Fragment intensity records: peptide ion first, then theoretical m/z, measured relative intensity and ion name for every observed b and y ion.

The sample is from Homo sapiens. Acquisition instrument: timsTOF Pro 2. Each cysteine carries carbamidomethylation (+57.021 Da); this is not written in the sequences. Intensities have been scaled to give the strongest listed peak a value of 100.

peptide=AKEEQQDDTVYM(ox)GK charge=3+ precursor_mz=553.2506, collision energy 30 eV
329.182	69	b3
351.170	33	y3
458.225	69	b4
514.233	100	y4
523.225	7	b9++
536.734	61	y9++
586.283	46	b5
613.301	60	y5
714.342	62	b6
714.349	53	y6
829.369	28	b7
829.376	64	y7
944.396	43	b8
944.403	56	y8
1045.443	44	b9
1072.462	14	y9
1144.512	11	b10

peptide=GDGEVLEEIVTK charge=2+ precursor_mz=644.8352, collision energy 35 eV
347.229	71	y3
458.188	46	b5
460.313	61	y4
571.272	47	b6
589.356	70	y5
700.315	42	b7
718.398	100	y6
829.357	39	b8
831.482	53	y7
930.551	54	y8
1116.615	60	y10

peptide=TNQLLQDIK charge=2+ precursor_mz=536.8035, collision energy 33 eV
260.197	39	y2
344.156	56	b3
375.224	22	y3
457.241	24	b4
503.282	70	y4
570.325	46	b5
616.366	100	y5
729.451	70	y6
813.410	39	b7
857.509	79	y7
971.552	39	y8

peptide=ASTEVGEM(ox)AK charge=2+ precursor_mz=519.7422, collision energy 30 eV
365.185	34	y3
488.235	38	b5
494.228	53	y4
551.249	48	y5
650.318	100	y6
779.360	59	y7
880.408	44	y8
967.440	43	y9

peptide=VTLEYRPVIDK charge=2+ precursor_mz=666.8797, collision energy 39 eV
262.140	40	y2
375.224	72	y3
443.250	37	b4
571.345	87	y5
606.313	46	b5
727.446	44	y6
762.414	100	b6
859.467	49	b7
890.509	82	y7
958.536	58	b8
1019.552	50	y8
1071.620	33	b9
1132.636	78	y9
1186.647	85	b10
1233.684	29	y10

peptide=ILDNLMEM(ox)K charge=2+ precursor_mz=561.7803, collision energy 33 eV
294.148	31	y2
342.202	100	b3
423.191	29	y3
554.231	38	y4
569.329	60	b5
667.315	36	y5
781.358	49	y6
896.385	68	y7
1009.469	55	y8

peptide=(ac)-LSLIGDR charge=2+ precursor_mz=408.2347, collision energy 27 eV
243.134	37	b2
347.167	26	y3
460.251	83	y4
573.336	100	y5
660.367	25	y6

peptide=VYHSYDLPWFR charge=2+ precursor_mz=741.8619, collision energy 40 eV
322.187	68	y2
400.198	58	b3
508.267	72	y3
605.319	100	y4
650.293	13	b5
718.404	59	y5
765.320	78	b6
833.430	42	y6
996.494	50	y7
1083.526	62	y8
1220.585	53	y9

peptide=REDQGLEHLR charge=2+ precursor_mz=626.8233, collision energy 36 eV
401.178	84	b3
667.389	43	y5
699.342	100	b6
828.385	98	b7
852.469	71	y7
965.444	59	b8
967.496	97	y8
1078.528	79	b9

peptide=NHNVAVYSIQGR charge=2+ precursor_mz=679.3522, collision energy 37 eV
252.109	100	b2
360.199	23	y3
366.152	30	b3
465.220	79	b4
473.283	35	y4
536.258	51	b5
560.315	39	y5
635.326	54	b6
723.378	29	y6
798.389	29	b7
822.447	36	y7
893.484	58	y8
992.552	91	y9
1106.595	26	y10

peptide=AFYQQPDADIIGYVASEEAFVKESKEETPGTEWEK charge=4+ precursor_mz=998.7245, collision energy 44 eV
382.176	61	b3
510.235	47	b4
603.270	38	y10++
638.293	100	b5
735.346	24	b6
775.354	69	y13++
839.402	69	y14++
846.399	48	y7
921.410	21	b8
947.447	27	y8
1036.437	19	b9
1127.031	70	y19++
1149.521	27	b10
1170.547	39	y20++
1205.532	41	y10
1206.066	65	y21++
1255.600	22	y22++
1319.627	32	b12
1337.132	60	y23++
1365.643	39	y24++
1420.659	37	y12
1422.185	37	y25++
1573.746	36	b28++
1581.758	19	b14
1677.799	49	y14